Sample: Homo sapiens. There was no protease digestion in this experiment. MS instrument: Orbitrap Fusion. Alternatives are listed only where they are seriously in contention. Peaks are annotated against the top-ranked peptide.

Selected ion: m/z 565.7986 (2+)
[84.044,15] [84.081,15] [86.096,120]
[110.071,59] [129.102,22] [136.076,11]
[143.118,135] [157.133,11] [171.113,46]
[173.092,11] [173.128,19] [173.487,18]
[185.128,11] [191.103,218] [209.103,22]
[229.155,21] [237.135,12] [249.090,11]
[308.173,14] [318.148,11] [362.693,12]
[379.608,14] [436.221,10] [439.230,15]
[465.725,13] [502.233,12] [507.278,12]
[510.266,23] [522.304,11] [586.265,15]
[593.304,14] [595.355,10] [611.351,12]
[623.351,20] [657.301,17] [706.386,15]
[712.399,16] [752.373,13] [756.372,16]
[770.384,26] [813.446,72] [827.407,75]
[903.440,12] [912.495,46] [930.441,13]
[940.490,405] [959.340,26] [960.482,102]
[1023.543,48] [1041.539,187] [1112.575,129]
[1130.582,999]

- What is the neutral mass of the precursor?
  The neutral mass is 1129.583 Da, from (m/z − 1.00728) × 2.

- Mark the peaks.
  86.10 imm. L/I
110.07 imm. H
143.12 a2
157.13 int(AI-CO)
171.11 b2
173.09 y2-H2O
185.13 int(AI)
191.10 y2
209.10 int(HA)
237.14 int(VH)
249.09 int(M[Oxidation]T)
308.17 int(VHA)
318.15 b3
439.23 int(TTVH)
502.23 b5-H2O
611.35 y6
712.40 y7
756.37 b7
813.45 y8
827.41 b8
912.50 a9
940.49 b9
960.48 y9
1041.54 b10
1130.58 precursor

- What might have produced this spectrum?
  GLM[Oxidation]TTVHAITA (0.99)